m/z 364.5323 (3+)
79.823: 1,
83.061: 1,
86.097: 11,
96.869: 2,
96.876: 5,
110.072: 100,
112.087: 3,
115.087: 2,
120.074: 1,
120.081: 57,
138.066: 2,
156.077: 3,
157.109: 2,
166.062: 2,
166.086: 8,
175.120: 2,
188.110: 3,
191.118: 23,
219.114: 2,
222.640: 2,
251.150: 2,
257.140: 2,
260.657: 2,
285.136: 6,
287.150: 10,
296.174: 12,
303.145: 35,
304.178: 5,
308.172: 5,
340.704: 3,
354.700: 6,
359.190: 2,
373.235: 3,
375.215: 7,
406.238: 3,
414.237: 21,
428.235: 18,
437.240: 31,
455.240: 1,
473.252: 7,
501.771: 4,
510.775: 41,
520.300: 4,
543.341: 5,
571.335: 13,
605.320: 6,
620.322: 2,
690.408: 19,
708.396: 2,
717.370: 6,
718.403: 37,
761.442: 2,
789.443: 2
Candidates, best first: {"AFRPFGIHF": "high, 99%"}
Modified residues: none
Error: +3.5 ppm
Backbone bonds with an ion: 7 of 8
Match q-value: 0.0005
Termini: one end was not made by the enzyme
What each peak is:
86.097 imm. L/I
110.072 imm. H
112.087 imm. R-NH3
120.081 imm. F
166.086 y1
188.110 b3^2
191.118 a2
219.114 b2
251.150 int IH
285.136 y2-H2O
303.145 y2
304.178 int FR
308.172 int GIH
359.190 y6^2
375.215 b3
437.240 y7^2
455.240 b4-NH3
473.252 y4
510.775 y8^2
620.322 y5
717.370 y6
761.442 a7
789.443 b7

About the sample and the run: The sample: organism: Synechococcus; treatment: cyanophage infection. Protein cleavage by trypsin. The measurements used Q Exactive as the mass spectrometer and HCD for fragmentation.